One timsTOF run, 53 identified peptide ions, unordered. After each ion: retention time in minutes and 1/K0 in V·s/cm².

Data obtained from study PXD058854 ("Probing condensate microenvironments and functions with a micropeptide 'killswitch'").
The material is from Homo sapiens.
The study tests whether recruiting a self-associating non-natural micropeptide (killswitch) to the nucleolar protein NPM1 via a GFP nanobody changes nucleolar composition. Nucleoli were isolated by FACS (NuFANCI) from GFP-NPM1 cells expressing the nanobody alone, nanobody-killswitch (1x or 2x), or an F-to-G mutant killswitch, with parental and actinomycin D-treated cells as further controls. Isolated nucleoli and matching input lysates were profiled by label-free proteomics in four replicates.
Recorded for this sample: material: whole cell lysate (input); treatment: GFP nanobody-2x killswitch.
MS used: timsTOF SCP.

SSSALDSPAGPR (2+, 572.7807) RT 15.8 min; 1/K0 = 0.864
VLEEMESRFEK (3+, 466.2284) RT 27.6 min; 1/K0 = 0.763
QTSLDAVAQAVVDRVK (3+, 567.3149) RT 46.2 min; 1/K0 = 0.865
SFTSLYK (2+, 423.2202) RT 25.7 min; 1/K0 = 0.749
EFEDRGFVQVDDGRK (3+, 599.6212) RT 23.9 min; 1/K0 = 0.871
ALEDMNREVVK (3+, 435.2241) RT 20.4 min; 1/K0 = 0.731
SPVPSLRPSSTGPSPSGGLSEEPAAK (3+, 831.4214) RT 29.2 min; 1/K0 = 0.990
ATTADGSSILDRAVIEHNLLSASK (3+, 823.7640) RT 41.8 min; 1/K0 = 1.054
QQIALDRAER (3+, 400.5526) RT 16.0 min; 1/K0 = 0.729
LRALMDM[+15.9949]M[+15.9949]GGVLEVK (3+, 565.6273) RT 30.1 min; 1/K0 = 0.857
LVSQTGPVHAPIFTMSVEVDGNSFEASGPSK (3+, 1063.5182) RT 47.3 min; 1/K0 = 1.067
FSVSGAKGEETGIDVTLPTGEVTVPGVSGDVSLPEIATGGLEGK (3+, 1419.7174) RT 57.8 min; 1/K0 = 1.208
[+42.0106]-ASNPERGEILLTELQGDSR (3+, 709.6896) RT 43.6 min; 1/K0 = 0.998
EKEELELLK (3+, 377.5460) RT 27.5 min; 1/K0 = 0.736
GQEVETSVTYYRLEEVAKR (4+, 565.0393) RT 32.7 min; 1/K0 = 0.831
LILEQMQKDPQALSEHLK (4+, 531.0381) RT 36.4 min; 1/K0 = 0.837
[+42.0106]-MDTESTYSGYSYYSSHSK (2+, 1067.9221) RT 30.4 min; 1/K0 = 1.282
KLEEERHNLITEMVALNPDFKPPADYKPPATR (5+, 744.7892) RT 42.6 min; 1/K0 = 1.003
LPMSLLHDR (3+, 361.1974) RT 30.1 min; 1/K0 = 0.715
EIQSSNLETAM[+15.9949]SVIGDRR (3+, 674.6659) RT 40.1 min; 1/K0 = 0.926
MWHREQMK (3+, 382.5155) RT 11.6 min; 1/K0 = 0.680
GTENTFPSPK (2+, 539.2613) RT 18.3 min; 1/K0 = 0.862
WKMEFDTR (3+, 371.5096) RT 29.3 min; 1/K0 = 0.717
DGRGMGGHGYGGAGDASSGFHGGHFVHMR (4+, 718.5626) RT 21.3 min; 1/K0 = 0.983
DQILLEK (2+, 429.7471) RT 24.4 min; 1/K0 = 0.789
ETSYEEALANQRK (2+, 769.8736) RT 18.9 min; 1/K0 = 1.075
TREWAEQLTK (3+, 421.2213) RT 21.3 min; 1/K0 = 0.676
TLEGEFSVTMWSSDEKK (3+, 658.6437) RT 40.7 min; 1/K0 = 0.939
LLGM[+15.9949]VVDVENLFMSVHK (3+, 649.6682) RT 41.5 min; 1/K0 = 0.896
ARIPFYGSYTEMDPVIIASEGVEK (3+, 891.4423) RT 50.5 min; 1/K0 = 0.990
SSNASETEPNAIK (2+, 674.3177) RT 13.8 min; 1/K0 = 0.936
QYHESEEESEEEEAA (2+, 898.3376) RT 13.1 min; 1/K0 = 1.063
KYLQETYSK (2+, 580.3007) RT 13.9 min; 1/K0 = 0.904
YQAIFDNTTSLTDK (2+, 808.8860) RT 35.1 min; 1/K0 = 1.055
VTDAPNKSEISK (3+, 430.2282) RT 11.9 min; 1/K0 = 0.769
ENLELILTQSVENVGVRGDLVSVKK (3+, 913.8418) RT 52.8 min; 1/K0 = 1.134
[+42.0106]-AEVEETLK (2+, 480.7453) RT 29.8 min; 1/K0 = 0.808
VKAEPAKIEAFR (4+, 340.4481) RT 19.9 min; 1/K0 = 0.721
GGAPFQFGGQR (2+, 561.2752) RT 28.9 min; 1/K0 = 0.845
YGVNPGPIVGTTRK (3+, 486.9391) RT 24.3 min; 1/K0 = 0.839
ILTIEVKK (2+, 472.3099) RT 23.9 min; 1/K0 = 0.822
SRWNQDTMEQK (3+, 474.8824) RT 14.3 min; 1/K0 = 0.765
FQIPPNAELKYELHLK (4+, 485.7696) RT 40.6 min; 1/K0 = 0.793
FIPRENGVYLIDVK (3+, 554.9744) RT 38.6 min; 1/K0 = 0.833
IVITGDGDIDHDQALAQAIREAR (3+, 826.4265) RT 39.1 min; 1/K0 = 1.086
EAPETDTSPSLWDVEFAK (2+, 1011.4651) RT 45.3 min; 1/K0 = 1.182
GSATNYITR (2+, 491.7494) RT 16.5 min; 1/K0 = 0.813
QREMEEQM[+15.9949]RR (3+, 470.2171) RT 10.4 min; 1/K0 = 0.748
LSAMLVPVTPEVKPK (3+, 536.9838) RT 38.5 min; 1/K0 = 0.880
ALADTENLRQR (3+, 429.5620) RT 15.9 min; 1/K0 = 0.743
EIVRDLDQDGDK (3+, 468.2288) RT 17.7 min; 1/K0 = 0.776
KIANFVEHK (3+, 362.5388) RT 14.4 min; 1/K0 = 0.692
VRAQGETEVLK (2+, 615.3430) RT 14.8 min; 1/K0 = 0.914